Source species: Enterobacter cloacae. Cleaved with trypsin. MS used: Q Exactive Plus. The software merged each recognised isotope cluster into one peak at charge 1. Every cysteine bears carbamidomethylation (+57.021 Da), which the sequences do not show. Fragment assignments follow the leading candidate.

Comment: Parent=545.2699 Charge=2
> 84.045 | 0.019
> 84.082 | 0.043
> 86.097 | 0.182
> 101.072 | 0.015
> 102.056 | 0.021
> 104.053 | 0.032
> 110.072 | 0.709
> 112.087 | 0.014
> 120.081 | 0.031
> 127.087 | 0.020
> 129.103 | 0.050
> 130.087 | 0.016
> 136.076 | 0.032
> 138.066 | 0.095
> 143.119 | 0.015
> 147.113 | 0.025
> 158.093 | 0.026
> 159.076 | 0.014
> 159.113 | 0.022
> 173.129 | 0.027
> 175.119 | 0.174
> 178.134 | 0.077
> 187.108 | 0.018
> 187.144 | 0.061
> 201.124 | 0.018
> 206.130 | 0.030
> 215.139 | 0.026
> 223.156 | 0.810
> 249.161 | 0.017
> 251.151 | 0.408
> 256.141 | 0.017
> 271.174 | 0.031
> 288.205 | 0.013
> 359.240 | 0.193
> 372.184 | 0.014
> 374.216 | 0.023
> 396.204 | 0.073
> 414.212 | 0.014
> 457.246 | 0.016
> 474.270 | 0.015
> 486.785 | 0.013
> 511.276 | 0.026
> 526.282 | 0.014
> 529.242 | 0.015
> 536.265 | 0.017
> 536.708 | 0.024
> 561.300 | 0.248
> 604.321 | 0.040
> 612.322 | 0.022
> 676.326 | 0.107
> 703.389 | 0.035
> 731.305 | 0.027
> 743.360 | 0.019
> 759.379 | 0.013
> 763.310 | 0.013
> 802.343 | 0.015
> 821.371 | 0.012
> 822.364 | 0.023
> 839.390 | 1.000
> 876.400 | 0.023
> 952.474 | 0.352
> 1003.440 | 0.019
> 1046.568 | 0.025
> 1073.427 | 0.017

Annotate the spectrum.
| m/z | ion |
|---|---|
| 175.12 | y1+ +R |
| 288.21 | y2+ +L |
| 359.24 | y3+ +A |
| 474.27 | y4+ +D |
| 561.30 | y5+ +S |
| 676.33 | y6+ +D |
| 839.39 | y7+ +Y |
| 952.47 | y8+ +I |
| 251.15 | b2+ +HI |
| 414.21 | b3+ +Y |
| 529.24 | b4+ +D |
| 731.31 | b6+ +SD |
| 802.34 | b7+ +A |
| 158.09 | y1-NH3+ |
| 271.17 | y2-NH3+ |
| 457.25 | y4-NH3+ |
| 822.36 | y7-NH3+ |
| 396.20 | b3-H2O+ |
| 223.16 | a2+ |
| 536.27 | precursor-H2O++ |
| 86.10 | immonium L/I |
| 110.07 | immonium H |
| 112.09 | immonium R-NH3 |
| 136.08 | immonium Y |

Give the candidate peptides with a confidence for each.
HIYDSDALR
Conf.: almost certain
Lower-ranked matches: nothing close

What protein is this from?
Anaerobic ribonucleoside-triphosphate reductase (nrdD, A0A7H8UA15), residues 506 to 514.

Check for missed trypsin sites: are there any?
It has none.